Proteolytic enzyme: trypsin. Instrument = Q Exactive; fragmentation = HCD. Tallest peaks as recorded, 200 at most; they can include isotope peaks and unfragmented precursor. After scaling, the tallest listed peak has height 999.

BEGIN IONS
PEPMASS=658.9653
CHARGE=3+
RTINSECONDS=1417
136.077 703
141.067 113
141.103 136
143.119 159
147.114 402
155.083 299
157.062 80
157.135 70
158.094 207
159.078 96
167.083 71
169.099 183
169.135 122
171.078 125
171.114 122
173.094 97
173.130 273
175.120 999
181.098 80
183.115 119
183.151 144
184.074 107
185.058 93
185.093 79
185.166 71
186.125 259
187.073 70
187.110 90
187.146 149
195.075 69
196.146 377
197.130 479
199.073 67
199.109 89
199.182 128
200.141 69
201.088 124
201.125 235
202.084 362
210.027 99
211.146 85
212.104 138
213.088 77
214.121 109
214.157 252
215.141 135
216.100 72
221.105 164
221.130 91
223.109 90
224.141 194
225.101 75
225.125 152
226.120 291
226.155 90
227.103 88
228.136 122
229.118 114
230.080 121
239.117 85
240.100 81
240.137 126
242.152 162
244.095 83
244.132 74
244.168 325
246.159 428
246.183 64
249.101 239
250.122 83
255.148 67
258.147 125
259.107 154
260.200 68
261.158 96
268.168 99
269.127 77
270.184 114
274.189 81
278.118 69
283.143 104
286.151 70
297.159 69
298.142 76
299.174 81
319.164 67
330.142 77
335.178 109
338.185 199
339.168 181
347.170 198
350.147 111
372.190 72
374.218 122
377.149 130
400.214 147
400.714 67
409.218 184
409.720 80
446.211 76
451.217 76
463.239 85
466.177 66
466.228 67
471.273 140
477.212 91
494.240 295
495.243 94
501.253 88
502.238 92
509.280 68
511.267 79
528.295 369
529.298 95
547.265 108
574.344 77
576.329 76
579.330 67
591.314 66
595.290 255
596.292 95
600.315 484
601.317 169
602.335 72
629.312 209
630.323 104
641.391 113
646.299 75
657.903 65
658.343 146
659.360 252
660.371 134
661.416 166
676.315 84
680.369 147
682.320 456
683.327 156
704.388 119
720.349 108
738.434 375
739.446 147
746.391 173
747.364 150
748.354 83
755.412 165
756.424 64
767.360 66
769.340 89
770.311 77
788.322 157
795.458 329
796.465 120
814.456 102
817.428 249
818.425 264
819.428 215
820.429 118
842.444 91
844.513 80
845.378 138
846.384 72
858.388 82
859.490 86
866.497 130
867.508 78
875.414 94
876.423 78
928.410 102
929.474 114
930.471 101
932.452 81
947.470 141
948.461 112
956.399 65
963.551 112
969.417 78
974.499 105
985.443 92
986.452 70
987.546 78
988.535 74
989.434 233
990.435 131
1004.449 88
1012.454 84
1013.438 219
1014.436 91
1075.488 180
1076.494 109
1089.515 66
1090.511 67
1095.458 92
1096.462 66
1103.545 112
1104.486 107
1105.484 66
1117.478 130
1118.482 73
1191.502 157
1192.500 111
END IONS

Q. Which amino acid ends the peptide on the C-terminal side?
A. R (arginine).

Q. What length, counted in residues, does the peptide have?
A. 17 residues in total.

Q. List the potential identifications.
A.
1) QLNYQHSDGSYSTFGDR, almost certain, 99%

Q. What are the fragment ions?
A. Y immonium 136.077 | y1-NH3 158.094 | y1 175.120 | a2 214.157 | b2-H2O 224.141 | b2-NH3 225.125 | b2 242.152 | y3-NH3 330.142 | b3-H2O 338.185 | b3-NH3 339.168 | y3 347.170 | y4-NH3 477.212 | y4 494.240 | y4 isotope 495.243 | b4-H2O 501.253 | b4-NH3 502.238 | y5 595.290 | y5 isotope 596.292 | b5-H2O 629.312 | y6 682.320 | y6 isotope 683.327 | b6-NH3 767.360 | y7 845.378 | y7 isotope 846.384 | b8-NH3 969.417 | y9 989.434 | y9 isotope 990.435 | y11 1191.502 | y11 isotope 1192.500

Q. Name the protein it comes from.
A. Alpha-1-macroglobulin (A1m, Q63041, Rattus norvegicus), residues 1029 to 1045; number of other genes with the same peptide: 1.

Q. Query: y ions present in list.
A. y1, y3, y4, y5, y6, y7, y9 and y11.